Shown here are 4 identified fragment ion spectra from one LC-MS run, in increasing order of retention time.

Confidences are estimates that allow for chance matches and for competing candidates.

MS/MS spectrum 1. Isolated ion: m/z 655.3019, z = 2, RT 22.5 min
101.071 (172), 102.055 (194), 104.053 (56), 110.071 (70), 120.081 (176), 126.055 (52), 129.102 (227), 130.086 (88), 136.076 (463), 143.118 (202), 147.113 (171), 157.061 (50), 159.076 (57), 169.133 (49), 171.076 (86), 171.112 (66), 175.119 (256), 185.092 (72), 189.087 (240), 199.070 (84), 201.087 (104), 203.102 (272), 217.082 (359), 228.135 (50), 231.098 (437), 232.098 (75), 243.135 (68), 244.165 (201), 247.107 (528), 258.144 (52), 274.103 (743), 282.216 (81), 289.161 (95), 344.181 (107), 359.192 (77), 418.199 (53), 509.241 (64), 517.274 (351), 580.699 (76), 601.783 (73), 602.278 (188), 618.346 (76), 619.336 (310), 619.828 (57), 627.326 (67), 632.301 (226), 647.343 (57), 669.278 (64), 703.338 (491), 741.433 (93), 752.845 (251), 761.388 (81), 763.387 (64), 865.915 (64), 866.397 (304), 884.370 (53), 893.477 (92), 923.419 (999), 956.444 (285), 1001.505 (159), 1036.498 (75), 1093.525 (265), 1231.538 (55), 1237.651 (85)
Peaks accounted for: y_1+ = 175.119 | y_2+ = 289.161 | y_3+ = 418.199 | y_4+ = 517.274 | y_5+ = 632.301 | y_6+ = 703.338 | y_7+ = 866.397 | y_8+ = 923.419 | y_9+ = 1036.498 | y_10+ = 1093.525 | b_2+ = 217.082 | b_3+ = 274.103 | b_2-H2O+ = 199.070 | a_2+ = 189.087 | GL-CO internal = 143.118 | GL internal = 171.112 | GLG internal = 228.135 | imm(E) = 102.055 | imm(Y) = 136.076
Putative peptide: SEGLGYADVENR (confidence 0.99)

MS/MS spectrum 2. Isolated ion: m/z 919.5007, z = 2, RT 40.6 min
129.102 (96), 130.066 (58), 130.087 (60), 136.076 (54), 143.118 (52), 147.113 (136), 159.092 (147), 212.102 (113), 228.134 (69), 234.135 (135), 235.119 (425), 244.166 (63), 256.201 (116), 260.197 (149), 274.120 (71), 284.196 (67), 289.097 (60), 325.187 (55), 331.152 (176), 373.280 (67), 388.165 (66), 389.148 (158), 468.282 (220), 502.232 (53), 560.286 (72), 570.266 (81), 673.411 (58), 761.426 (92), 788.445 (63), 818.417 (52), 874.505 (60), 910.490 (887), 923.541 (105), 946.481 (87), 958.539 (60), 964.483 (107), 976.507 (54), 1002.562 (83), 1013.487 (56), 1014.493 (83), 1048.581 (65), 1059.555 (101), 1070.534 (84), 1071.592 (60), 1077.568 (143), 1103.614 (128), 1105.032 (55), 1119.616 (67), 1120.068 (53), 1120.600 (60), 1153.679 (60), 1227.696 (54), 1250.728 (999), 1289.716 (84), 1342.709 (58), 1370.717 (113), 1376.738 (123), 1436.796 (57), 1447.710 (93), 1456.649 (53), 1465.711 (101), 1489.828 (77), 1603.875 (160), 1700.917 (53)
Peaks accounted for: y_1+ = 147.113 | y_2+ = 260.197 | y_3+ = 373.280 | y_6+ = 761.426 | y_7+ = 874.505 | y_9+ = 1002.562 | y_10+ = 1103.614 | y_12+ = 1289.716 | y_13+ = 1376.738 | y_14+ = 1489.828 | y_15+ = 1603.875 | y_16+ = 1700.917 | b_2+ = 235.119 | b_10+ = 964.483 | b_11+ = 1077.568 | b_14+ = 1465.711 | y_1-H2O+ = 129.102 | y_1-NH3+ = 130.087 | b_3-H2O+ = 331.152 | b_8-H2O+ = 818.417 | b_10-H2O+ = 946.481 | b_11-H2O+ = 1059.555 | b_14-H2O+ = 1447.710 | precursor-H2O++ = 910.490 | PN internal = 212.102 | NI internal = 228.134 | IC(+57.02) internal = 274.120 | PNI internal = 325.187 | C(+57.02)LD internal = 389.148 | IC(+57.02)LD internal = 502.232
Putative peptide: HPNISSVTGAIC(+57.02)LDILK (confidence 0.90)

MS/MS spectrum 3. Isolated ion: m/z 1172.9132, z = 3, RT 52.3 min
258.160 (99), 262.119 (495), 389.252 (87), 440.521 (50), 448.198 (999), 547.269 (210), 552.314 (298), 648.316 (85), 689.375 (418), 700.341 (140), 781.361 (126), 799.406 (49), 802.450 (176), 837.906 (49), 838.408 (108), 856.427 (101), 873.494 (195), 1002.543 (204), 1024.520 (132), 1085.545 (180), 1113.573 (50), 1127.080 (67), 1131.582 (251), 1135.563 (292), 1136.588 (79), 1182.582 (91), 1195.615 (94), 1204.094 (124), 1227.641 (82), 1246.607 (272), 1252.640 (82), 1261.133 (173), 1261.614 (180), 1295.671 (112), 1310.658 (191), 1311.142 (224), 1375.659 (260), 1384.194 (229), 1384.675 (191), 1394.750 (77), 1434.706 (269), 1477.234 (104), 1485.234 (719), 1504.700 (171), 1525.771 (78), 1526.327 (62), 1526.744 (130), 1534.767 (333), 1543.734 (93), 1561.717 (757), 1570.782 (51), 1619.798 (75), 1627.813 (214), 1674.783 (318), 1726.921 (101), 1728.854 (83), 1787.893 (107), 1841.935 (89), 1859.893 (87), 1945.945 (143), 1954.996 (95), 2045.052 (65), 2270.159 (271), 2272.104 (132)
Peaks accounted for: y_3+ = 389.252 | y_4+ = 552.314 | y_5+ = 689.375 | y_6+ = 802.450 | y_7+ = 873.494 | y_8+ = 1002.543 | y_9+ = 1131.582 | y_11+ = 1375.659 | y_12+ = 1504.700 | y_13+ = 1561.717 | y_13++ = 781.361 | y_14+ = 1674.783 | y_14++ = 837.906 | y_15+ = 1787.893 | y_17+ = 1945.945 | y_18+ = 2045.052 | y_21++ = 1204.094 | y_22++ = 1261.133 | y_23++ = 1310.658 | y_24++ = 1384.194 | y_25++ = 1434.706 | y_26++ = 1485.234 | y_27++ = 1534.767 | y_28++ = 1627.813 | y_28+++ = 1085.545 | b_2+ = 262.119 | b_3+ = 448.198 | b_4+ = 547.269 | b_5+ = 648.316 | b_10+ = 1246.607 | b_13+ = 1570.782 | b_15+ = 1728.854 | b_16+ = 1841.935 | b_17+ = 1954.996 | b_20+ = 2270.159 | b_20++ = 1135.563 | y_2-H2O+ = 258.160 | y_9-H2O+ = 1113.573 | y_27-H2O++ = 1525.771 | b_15-NH3++ = 856.427 | y_14++ 13C = 838.408
Putative peptide: NFWVTTFVNHPQVSALLGEEDEEALHYLTR with an M+1 precursor (confidence 0.90)

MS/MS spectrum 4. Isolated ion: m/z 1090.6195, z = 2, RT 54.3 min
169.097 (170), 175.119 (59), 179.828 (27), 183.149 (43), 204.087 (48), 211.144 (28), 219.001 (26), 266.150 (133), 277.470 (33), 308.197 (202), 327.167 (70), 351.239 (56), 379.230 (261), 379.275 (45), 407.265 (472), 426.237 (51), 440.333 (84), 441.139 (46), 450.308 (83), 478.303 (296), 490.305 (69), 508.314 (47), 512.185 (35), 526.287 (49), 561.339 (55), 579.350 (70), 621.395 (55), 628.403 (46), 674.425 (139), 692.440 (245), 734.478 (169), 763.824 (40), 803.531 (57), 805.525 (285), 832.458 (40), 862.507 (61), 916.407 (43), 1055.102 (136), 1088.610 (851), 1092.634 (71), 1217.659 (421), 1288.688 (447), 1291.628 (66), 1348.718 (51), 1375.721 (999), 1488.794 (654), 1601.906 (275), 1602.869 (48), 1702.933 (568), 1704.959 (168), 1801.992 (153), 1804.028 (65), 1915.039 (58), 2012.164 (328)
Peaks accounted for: y_1+ = 175.119 | y_7+ = 862.507 | y_9+ = 1088.610 | y_10+ = 1217.659 | y_11+ = 1288.688 | y_12+ = 1375.721 | y_13+ = 1488.794 | y_14+ = 1601.906 | y_15+ = 1702.933 | y_16+ = 1801.992 | y_18+ = 2012.164 | y_19++ = 1055.102 | b_2+ = 169.097 | b_3+ = 266.150 | b_4+ = 379.230 | b_5+ = 478.303 | b_6+ = 579.350 | b_7+ = 692.440 | b_8+ = 805.525 | b_11+ = 1092.634 | b_6-H2O+ = 561.339 | b_7-H2O+ = 674.425 | a_4+ = 351.239 | a_5+ = 450.308 | PL-CO internal = 183.149 | PL internal = 211.144 | PPL internal = 308.197 | PPLV internal = 407.265 | PPLVT internal = 508.314 | PPLVTL internal = 621.395
Putative peptide: APPLVTLLSAEPELQYVALR (confidence 0.99)

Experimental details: Species sampled: Homo sapiens. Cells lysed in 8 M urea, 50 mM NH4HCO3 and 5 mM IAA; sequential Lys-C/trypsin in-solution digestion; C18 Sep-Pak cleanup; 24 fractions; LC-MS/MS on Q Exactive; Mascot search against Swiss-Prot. The sample: run type: fraction series; strain: Hep3B; material: cells; health: hepatocellular carcinoma; method: Q Exactive, data-dependent LC-MS/MS; fraction: fraction 16. Acquired with HCD fragmentation.